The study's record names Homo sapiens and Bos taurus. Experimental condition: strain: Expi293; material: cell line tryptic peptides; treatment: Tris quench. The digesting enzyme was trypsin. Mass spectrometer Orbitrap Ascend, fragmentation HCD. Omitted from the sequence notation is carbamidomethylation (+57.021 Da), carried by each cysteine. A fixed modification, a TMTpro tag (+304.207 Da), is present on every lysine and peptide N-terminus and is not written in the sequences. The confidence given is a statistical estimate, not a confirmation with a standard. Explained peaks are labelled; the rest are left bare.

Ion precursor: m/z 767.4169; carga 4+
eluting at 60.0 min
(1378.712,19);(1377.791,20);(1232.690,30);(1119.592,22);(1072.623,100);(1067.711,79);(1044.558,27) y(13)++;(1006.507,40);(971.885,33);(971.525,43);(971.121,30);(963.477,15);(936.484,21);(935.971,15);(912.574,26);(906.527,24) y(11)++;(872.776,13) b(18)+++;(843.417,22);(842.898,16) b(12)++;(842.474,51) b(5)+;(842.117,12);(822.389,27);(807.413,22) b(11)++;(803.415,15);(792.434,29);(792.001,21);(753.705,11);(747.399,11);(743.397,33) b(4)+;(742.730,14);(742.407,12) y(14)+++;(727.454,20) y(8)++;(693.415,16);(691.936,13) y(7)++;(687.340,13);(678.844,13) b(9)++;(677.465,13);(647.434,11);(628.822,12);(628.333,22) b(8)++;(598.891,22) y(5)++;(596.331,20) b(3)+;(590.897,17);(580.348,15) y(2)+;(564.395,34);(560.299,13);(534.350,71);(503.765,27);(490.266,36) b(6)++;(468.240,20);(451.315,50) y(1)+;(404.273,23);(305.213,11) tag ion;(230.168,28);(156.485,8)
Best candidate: GYAFVHFETQEAADKAIEK
How sure: 99%
Molecular formula: C122[13C]21H219N27[15N]6O40 | Calculated mass: 3065.6644 Da | Precursor mass error: -8.4 ppm | Bond coverage: 11 of 18 | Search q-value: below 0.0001